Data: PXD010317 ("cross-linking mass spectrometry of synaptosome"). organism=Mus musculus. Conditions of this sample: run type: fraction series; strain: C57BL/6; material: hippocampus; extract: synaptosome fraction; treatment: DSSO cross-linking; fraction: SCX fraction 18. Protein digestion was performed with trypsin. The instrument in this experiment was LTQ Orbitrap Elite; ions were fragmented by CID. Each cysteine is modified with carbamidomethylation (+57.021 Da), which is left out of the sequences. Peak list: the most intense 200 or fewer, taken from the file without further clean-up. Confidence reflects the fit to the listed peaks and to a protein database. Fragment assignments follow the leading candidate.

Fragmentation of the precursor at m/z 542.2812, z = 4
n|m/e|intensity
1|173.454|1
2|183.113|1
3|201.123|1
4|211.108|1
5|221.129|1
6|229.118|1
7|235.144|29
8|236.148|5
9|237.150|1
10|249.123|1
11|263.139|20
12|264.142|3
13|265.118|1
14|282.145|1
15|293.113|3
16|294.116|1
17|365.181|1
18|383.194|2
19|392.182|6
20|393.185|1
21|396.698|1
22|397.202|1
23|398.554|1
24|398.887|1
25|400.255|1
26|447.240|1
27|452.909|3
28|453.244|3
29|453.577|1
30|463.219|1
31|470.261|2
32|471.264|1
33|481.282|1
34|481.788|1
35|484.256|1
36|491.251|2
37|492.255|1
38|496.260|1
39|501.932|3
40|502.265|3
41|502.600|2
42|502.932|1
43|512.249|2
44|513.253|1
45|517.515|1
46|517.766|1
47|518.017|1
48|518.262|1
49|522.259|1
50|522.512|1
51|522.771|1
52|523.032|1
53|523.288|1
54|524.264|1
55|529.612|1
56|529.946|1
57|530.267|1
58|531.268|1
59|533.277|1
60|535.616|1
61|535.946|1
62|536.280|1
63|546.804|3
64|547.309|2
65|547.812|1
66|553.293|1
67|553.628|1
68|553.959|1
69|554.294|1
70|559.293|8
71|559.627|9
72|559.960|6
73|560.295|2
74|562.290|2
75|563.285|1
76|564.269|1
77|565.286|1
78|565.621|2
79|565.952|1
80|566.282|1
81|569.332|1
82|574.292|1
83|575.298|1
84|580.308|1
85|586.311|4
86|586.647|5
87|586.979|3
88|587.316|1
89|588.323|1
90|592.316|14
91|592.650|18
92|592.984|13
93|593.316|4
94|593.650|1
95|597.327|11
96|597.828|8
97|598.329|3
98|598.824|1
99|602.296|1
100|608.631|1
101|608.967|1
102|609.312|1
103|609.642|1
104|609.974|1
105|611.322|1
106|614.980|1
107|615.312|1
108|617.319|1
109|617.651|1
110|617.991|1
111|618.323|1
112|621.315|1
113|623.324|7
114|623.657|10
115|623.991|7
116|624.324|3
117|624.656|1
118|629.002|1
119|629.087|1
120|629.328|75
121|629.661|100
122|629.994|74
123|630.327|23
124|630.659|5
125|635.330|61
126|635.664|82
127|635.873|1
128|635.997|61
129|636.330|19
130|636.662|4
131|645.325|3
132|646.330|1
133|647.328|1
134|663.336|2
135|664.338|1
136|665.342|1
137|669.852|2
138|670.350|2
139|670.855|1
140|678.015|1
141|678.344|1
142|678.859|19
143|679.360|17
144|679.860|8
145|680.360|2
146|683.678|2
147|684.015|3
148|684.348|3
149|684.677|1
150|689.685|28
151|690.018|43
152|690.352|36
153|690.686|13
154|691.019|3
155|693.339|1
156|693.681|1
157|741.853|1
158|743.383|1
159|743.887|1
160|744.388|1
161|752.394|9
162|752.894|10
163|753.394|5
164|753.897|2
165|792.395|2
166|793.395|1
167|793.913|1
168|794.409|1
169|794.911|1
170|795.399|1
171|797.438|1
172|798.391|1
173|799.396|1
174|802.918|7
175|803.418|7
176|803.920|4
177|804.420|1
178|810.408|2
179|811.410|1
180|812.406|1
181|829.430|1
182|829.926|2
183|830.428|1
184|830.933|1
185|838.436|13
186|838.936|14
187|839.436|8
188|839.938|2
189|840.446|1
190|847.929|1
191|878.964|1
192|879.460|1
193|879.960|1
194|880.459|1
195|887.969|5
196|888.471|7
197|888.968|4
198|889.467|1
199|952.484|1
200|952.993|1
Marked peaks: 235.144 -> a2, 236.148 -> a2 M+1, 237.150 -> a2 M+2, 263.139 -> b2, 264.142 -> b2 M+1, 392.182 -> b3, 393.185 -> b3 M+1, 398.554 -> y10+++, 398.887 -> y10+++ M+1, 400.255 -> y4, 452.909 -> y11+++, 453.244 -> y11+++ M+1, 453.577 -> y11+++ M+2, 463.219 -> int. YEVA, 481.282 -> y8++, 481.788 -> y8++ M+1, 491.251 -> b4, 492.255 -> b4 M+1, 501.932 -> y12+++, 502.265 -> y12+++ M+1, 502.600 -> y12+++ M+2, 502.932 -> y12+++ M+3, 517.515 -> y17++++, 517.766 -> y17++++ M+1, 518.017 -> y17++++ M+2, 535.616 -> y13+++, 535.946 -> y13+++ M+1, 536.280 -> y13+++ M+2, 546.804 -> y9++, 547.309 -> y9++ M+1, 547.812 -> y9++ M+2, 559.293 -> y14+++, 559.627 -> y14+++ M+1, 559.960 -> y14+++ M+2, 560.295 -> y14+++ M+3, 562.290 -> b5, 592.316 -> y15+++, 592.650 -> y15+++ M+1, 592.984 -> y15+++ M+2, 593.316 -> y15+++ M+3, 597.327 -> y10++, 597.828 -> y10++ M+1, 598.329 -> y10++ M+2, 635.330 -> y16+++, 635.664 -> y16+++ M+1, 635.997 -> y16+++ M+2, 636.330 -> y16+++ M+3, 645.325 -> b6-H2O, 646.330 -> b6-H2O M+1, 647.328 -> b6-H2O M+2, 663.336 -> b6, 664.338 -> b6 M+1, 665.342 -> b6 M+2, 669.852 -> y11-H2O++, 670.350 -> y11-H2O++ M+1, 670.855 -> y11-H2O++ M+2, 678.859 -> y11++, 679.360 -> y11++ M+1, 679.860 -> y11++ M+2, 680.360 -> y11++ M+3, 689.685 -> y17+++, 690.018 -> y17+++ M+1, 690.352 -> y17+++ M+2, 690.686 -> y17+++ M+3, 743.383 -> y12-H2O++, 743.887 -> y12-NH3++, 744.388 -> y12-NH3++ M+1, 752.394 -> y12++, 752.894 -> y12++ M+1, 753.394 -> y12++ M+2, 753.897 -> y12++ M+3, 792.395 -> b7-H2O, 793.395 -> b7-H2O M+1, 793.913 -> y13-H2O++, 794.409 -> y13-NH3++, 794.911 -> y13-NH3++ M+1, 802.918 -> y13++, 803.418 -> y13++ M+1, 803.920 -> y13++ M+2, 804.420 -> y13++ M+3, 810.408 -> b7, 811.410 -> b7 M+1, 812.406 -> b7 M+2, 829.430 -> y14-H2O++, 829.926 -> y14-NH3++, 830.428 -> y14-NH3++ M+1, 830.933 -> y14-NH3++ M+2, 838.436 -> y14++, 838.936 -> y14++ M+1, 839.436 -> y14++ M+2, 839.938 -> y14++ M+3, 878.964 -> y15-H2O++, 879.460 -> y15-NH3++, 879.960 -> y15-NH3++ M+1, 880.459 -> y15-NH3++ M+2, 887.969 -> y15++, 888.471 -> y15++ M+1, 888.968 -> y15++ M+2, 889.467 -> y15++ M+3, 952.484 -> y16++, 952.993 -> y16++ M+1
Call: VYEVATFYTMYNRKPVGK
Posterior probability: 99%
Modifications: none; Formula: C101H152N24O27S; Theoretical neutral mass: 2165.0979 Da; Error: -1.0 ppm; Matched intensity: 65%; Species: Mus musculus; Stretches of unproven order: Y11-K14, P15-K18